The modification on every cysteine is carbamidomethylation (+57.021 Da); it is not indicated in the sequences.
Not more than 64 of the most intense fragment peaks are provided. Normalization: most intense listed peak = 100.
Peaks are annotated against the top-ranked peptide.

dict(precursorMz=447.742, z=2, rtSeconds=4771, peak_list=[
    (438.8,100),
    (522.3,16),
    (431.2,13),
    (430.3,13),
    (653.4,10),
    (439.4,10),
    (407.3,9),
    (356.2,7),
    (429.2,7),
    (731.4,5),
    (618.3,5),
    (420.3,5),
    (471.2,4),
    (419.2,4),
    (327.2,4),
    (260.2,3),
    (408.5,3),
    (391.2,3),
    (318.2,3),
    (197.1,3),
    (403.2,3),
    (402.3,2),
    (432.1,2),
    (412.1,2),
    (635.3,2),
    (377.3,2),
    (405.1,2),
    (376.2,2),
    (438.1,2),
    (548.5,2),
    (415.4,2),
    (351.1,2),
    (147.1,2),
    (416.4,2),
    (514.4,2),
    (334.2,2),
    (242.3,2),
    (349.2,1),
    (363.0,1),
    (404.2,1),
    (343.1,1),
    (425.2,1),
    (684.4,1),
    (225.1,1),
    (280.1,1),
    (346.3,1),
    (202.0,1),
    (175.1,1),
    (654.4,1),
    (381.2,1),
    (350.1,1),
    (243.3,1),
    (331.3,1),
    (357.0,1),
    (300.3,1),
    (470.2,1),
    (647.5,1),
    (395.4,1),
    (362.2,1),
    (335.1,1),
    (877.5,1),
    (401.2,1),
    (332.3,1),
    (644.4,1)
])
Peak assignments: 438.8 [precursor-H2O²⁺]; 522.3 [y4]; 653.4 [y5]; 439.4 [precursor-NH3²⁺]; 407.3 [y3]; 356.2 [b3-NH3]; 731.4 [b6-NH3]; 618.3 [b5-NH3]; 471.2 [b4-NH3]; 327.2 [y5²⁺]; 260.2 [y2]; 654.4 [y5 13C]; 357.0 [b3-NH3 13C]
Top candidate: QLMDFLK, 0.95
PTMs: none | Formula: C41H67N9O11S | Monoisotopic mass: 893.4681 Da | Share of listed intensity explained: 60% | Cleavages seen: 4 of 6 | Protein match: Uncharacterized protein (MXAN_6673, Q1CXT3) | Species: Myxococcus xanthus | Observed mass: 893.469 Da

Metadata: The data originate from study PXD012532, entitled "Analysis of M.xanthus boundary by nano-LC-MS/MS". The specimen is from Myxococcus xanthus DK 1622. Proteomics of Myxococcus xanthus colony boundaries formed between wild-type DK1622 and the incompatible immunity mutant ΔMXAN_0049 on agar plates. Cells from the boundary zone are compared with cells from non-boundary interaction zones (DK1622 against DK1622 and ΔMXAN_0049 against ΔMXAN_0049), with three biological replicates each. Conditions of this sample: strain: DK1622; material: colony cells from interaction zone; medium: CTT agar (1.5%); pairing: wild type with wild type (non-boundary); genotype: wild type. Proteins were subjected to digestion with trypsin. Acquisition: CID on LTQ Orbitrap Velos. Fragment tolerance: 0.5 m/z.